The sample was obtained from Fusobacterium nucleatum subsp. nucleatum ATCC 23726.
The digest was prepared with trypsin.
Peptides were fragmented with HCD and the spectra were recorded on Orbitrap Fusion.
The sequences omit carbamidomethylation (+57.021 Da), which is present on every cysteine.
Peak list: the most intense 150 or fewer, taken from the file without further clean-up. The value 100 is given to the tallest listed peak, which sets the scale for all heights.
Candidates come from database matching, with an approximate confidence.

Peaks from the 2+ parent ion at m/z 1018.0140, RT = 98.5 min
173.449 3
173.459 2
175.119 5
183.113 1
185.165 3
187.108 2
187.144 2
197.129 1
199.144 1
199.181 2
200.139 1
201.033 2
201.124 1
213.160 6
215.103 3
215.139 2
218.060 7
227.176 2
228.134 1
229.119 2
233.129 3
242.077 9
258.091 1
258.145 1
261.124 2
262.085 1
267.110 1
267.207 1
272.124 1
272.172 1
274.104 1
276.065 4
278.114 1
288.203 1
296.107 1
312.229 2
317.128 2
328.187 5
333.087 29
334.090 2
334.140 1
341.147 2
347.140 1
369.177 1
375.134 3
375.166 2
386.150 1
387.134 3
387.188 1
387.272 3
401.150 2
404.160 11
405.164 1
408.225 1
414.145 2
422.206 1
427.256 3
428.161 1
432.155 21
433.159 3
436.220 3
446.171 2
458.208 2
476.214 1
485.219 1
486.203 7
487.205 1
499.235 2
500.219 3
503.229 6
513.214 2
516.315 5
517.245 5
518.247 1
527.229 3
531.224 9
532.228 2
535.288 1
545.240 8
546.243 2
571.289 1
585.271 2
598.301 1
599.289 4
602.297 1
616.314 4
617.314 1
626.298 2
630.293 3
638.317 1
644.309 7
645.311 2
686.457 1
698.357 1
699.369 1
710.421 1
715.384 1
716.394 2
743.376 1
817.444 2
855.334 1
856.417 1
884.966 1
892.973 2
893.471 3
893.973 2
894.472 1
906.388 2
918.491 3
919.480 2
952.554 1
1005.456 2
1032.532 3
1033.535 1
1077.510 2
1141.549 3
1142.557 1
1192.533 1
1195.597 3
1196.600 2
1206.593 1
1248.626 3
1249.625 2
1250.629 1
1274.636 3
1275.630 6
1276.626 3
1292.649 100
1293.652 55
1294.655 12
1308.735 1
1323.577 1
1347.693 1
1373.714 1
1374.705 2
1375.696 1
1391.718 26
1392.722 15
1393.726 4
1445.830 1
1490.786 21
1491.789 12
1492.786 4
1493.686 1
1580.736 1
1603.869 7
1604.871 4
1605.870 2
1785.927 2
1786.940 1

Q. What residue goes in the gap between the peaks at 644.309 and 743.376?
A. The distance between the peaks is 99.067, which fits the residue mass of valine (V), 99.068.

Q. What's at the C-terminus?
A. R, that is, arginine.

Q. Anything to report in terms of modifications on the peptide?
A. Nope.

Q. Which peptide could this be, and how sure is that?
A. GCDVIVVPYNTTAEEVLR - almost certain, 99%

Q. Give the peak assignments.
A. 175.119 y_1, 185.165 internal-VI-28, 187.108 internal-DV-28, 197.129 internal-VP, 199.144 internal-VV, 201.124 internal-EV-28, 213.160 internal-VI, 215.103 internal-DV, 218.060 b_2, 229.119 internal-EV, 233.129 internal-PY-28, 261.124 internal-PY, 276.065 internal-CD, 278.114 internal-YN, 288.203 y_2, 312.229 internal-VIV, 328.187 internal-DVI, 333.087 b_3, 334.090 b_3 13C, 375.134 internal-CDV, 375.166 internal-PYN, 387.272 y_3, 404.160 a_4, 405.164 a_4 13C, 414.145 b_4-18, 427.256 internal-DVIV, 432.155 b_4, 433.159 b_4 13C, 476.214 internal-PYNT, 516.315 y_4, 517.245 a_5, 518.247 a_5 13C, 527.229 b_5-18, 545.240 b_5, 546.243 b_5 13C, 598.301 y_10(2+), 616.314 a_6, 617.314 a_6 13C, 626.298 b_6-18, 638.317 y_11-17(2+), 644.309 b_6, 645.311 b_6 13C, 715.384 a_7, 716.394 y_6, 743.376 b_7, 817.444 y_7, 918.491 y_8, 1032.532 y_9, 1033.535 y_9 13C, 1195.597 y_10, 1196.600 y_10 13C, 1274.636 y_11-18, 1275.630 y_11-17, 1276.626 y_11-17 13C, 1292.649 y_11, 1293.652 y_11 13C, 1294.655 y_11 13C2, 1373.714 y_12-18, 1374.705 y_12-18 13C, 1391.718 y_12, 1392.722 y_12 13C, 1393.726 y_12 13C2, 1490.786 y_13, 1491.789 y_13 13C, 1492.786 y_13 13C2, 1603.869 y_14, 1604.871 y_14 13C, 1605.870 y_14 13C2

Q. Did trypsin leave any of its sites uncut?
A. No site was missed.

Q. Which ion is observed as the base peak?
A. m/z 1292.649 is y_11: the last 11 residues (PYNTTAEEVLR), charge 1+.

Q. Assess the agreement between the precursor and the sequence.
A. The calculated m/z comes out at 1018.0119, for an error of +2.1 ppm.

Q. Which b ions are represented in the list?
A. b2, b3, b4, b5, b6 and b7.